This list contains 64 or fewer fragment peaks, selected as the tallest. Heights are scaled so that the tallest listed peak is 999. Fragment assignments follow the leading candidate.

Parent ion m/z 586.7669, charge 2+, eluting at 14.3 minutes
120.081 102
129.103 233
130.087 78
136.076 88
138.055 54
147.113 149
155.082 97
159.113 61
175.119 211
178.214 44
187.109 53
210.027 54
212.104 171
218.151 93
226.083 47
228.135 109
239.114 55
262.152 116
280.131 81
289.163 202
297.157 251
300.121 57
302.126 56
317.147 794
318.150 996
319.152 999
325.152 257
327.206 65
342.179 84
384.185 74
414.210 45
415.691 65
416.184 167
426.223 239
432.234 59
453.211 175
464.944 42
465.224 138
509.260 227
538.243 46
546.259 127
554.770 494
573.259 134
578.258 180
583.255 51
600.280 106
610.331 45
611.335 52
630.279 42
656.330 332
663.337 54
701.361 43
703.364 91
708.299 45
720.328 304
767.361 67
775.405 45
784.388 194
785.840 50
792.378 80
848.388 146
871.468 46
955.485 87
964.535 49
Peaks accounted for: 175.119 [y1] | 289.163 [y2] | 426.223 [y3] | 573.259 [y4] | 720.328 [y5] | 848.388 [y6] | 226.083 [b2] | 325.152 [b3] | 453.211 [b4] | 600.280 [b5] | 509.260 [y4-CH4SO] | 656.330 [y5-CH4SO] | 784.388 [y6-CH4SO] | 416.184 [y6-NH3^2] | 583.255 [b5-NH3] | 297.157 [a3] | 554.770 [p-CH4SO^2] | 578.258 [p-NH3^2] | 342.179 [internal-NVQ] | 120.081 [imm. F]
Best candidate: [-17.0265]-QNVQFM[+15.9949]HNR
Match probability: 99%
Alternative assignments: none in contention
Modifications: cyclisation to pyroglutamate on the N-terminus and oxidation on M6; Theoretical neutral mass: 1171.5193 Da; Mass error: -0.0 ppm; Cleavages seen: 7 of 8; Protein: Ubiquitin carboxyl-terminal hydrolase 9X (USP9X, Q93008); Protein positions: 1994-2002; Measured neutral mass: 1171.519 Da

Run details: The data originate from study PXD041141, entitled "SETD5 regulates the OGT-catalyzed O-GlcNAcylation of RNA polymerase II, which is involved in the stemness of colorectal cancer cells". Sample source (organism): Homo sapiens. Anti-FLAG immunoprecipitation of SETD5, SDS-PAGE band excision, in-gel tryptic digestion; nanoLC C18 on an Orbitrap Fusion Lumos with HCD and oxonium-ion-triggered EThcD, data-dependent acquisition. Recorded for this sample: strain: HEK293T; material: cells, anti-FLAG immunoprecipitate (SETD5 gel band); genotype: Flag-SETD5 and OGT overexpression; treatment: Thiamet-G (OGA inhibitor); extract: anti-FLAG immunoprecipitation, in-gel tryptic digest. Proteins were cut into peptides with trypsin. Mass spectrometer Orbitrap Fusion Lumos, fragmentation HCD.